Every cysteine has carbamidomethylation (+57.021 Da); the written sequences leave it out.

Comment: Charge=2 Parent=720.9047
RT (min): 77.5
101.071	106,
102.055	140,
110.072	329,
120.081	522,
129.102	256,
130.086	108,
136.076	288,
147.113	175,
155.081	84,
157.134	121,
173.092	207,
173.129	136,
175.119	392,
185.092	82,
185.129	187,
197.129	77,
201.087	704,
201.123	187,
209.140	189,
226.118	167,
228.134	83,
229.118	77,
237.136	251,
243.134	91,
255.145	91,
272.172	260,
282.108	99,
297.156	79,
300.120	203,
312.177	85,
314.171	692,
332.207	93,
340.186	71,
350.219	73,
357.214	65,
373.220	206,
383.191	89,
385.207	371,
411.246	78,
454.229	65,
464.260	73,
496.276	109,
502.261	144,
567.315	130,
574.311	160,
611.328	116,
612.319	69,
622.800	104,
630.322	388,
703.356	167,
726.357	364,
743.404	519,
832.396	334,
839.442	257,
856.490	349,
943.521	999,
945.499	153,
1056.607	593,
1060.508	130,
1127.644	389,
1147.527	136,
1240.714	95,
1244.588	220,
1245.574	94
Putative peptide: AELALSLLQETPR [almost certain, 99%]
Monoisotopic mass: 1439.7984 Da
Mass error: -2.5 ppm
Intensity explained: 55%
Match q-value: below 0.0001
Organism: Homo sapiens
Annotation: y1 at 175.12, y2 at 272.17, y3 at 373.22, y4 at 502.26, y5 at 630.32, y6 at 743.40, y7 at 856.49, y8 at 943.52, y9 at 1056.61, y10 at 1127.64, b2 at 201.09, b3 at 314.17, b4 at 385.21, y2-NH3 at 255.15, b6-H2O at 567.32, a2 at 173.09, a4 at 357.21, internal-LA-CO at 157.13, internal-LS-CO at 173.13, internal-LA at 185.13, internal-LS at 201.12, internal-EL at 243.13, Imm-Q at 101.07, Imm-E at 102.06

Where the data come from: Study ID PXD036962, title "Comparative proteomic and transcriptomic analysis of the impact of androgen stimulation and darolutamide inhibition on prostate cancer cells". In terms of species, the sample is from Homo sapiens. Sample conditions: strain: VCaP; material: prostate cancer cell line. Digestion enzyme: trypsin. Instrument used: Q Exactive Plus. Fragmentation used: HCD.